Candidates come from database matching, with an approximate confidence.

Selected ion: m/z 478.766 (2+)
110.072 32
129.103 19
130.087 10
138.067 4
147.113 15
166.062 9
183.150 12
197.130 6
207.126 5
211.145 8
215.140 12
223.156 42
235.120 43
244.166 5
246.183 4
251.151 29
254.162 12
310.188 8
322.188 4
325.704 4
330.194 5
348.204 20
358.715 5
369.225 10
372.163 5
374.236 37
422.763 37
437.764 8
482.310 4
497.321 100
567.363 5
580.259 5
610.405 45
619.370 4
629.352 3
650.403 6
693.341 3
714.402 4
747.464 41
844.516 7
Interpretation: ELM(ox)AHLVK (0.98)
Formula: C42H73N11O12S | Bond coverage: 4 of 7 | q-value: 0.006 | Observed mass: 955.517 Da | Order taken from the database: E1-L2, A4-L6
Ions assigned: 110.072: imm. H, 129.103: y1-H2O, 130.087: y1-NH3, 147.113: y1, 215.140: a2, 246.183: y2, 372.163: b3-H2O, 567.363: y5, 580.259: b5-H2O, 693.341: b6-H2O, 714.402: y6

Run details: enzyme=trypsin. The peptide ions were fragmented by HCD.